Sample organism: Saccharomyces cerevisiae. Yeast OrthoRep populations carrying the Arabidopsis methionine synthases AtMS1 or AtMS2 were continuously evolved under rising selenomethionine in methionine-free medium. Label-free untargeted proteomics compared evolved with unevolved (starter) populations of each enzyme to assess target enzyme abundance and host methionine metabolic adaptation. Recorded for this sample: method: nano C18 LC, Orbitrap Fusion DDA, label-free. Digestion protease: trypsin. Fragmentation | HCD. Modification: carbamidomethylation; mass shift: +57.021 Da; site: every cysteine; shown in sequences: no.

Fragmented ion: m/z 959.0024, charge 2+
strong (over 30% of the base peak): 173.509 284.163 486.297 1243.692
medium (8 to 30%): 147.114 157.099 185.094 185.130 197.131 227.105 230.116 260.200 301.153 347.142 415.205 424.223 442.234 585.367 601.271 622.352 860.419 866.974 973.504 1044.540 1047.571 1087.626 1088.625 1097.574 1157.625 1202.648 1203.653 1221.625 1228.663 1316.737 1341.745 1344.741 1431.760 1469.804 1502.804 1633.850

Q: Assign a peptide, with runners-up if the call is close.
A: TQAM[Oxidation]QLALALRDEVNDL
Confidence: 0.99

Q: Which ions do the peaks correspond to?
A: b2 230.12, b3 301.15, QAM[Oxidation] internal 347.14, y4-18 442.23, y7 860.42, y8 973.50, y9 1044.54, y10 1157.63, y11 1228.66, y12 1341.75, y13 1469.80

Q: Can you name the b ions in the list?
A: b2 and b3.

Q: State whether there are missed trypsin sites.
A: Missed cleavage count: 1; located after R11.